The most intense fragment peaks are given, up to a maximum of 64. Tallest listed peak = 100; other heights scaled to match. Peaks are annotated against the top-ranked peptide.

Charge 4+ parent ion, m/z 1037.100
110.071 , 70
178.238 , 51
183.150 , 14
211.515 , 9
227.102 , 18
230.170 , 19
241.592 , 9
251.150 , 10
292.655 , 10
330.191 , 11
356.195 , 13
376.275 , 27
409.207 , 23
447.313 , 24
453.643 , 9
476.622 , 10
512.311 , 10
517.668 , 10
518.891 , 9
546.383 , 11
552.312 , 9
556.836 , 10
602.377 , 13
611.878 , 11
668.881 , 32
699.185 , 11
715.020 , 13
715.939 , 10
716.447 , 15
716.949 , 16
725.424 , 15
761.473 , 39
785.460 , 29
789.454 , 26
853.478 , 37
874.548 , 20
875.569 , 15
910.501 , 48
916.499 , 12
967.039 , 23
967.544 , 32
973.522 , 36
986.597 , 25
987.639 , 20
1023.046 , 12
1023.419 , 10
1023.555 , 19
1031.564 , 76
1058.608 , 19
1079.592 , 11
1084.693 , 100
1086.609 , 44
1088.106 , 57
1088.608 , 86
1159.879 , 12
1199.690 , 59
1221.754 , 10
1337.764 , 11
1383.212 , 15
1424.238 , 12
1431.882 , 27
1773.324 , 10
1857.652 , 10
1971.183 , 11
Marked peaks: 110.071 imm H | 227.102 int PE | 230.170 cleaved tag | 251.150 int LH | 356.195 int QNI | 376.275 y1 | 447.313 y2 | 546.383 y3 | 602.377 y9-H2O++ | 668.881 b10++ | 716.447 y11++ | 716.949 y11++ isotope | 725.424 b11++ | 761.473 y5 | 785.460 b5 | 789.454 b12++ | 853.478 b13++ | 874.548 y6 | 910.501 b14++ | 916.499 b6 | 967.039 b15++ | 967.544 b15++ isotope | 973.522 b7 | 987.639 y7 | 1023.046 b16-NH3++ | 1023.555 b16-NH3++ isotope | 1031.564 b16++ | 1058.608 a8 | 1079.592 b17-NH3++ | 1084.693 y8 | 1086.609 b8 | 1088.106 b17++ | 1088.608 b17++ isotope | 1199.690 b9 | 1221.754 y9 | 1431.882 y11 | 1971.183 y16
Rank 1: (tmt)-IAELEMGLLHLQQNIEIPEISLPIHPIITNVAK(tmt)
Match confidence: 0.99
Mods: a TMT 6/10/11-plex tag on the N-terminus and a TMT 6/10/11-plex tag on K33
Theoretical neutral mass: 4144.3740 Da
Explained intensity: 76%
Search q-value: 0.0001
From protein: AAA+ ATPase domain-containing protein (DYNC1H1, A0ABI7XU61)
Residues: 186-218

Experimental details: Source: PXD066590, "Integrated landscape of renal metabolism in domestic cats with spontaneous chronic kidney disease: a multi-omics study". The sample was prepared from Felis catus. Experimental condition: material: kidney medulla. The digestion used trypsin. For these measurements the instrument was Orbitrap Fusion Lumos.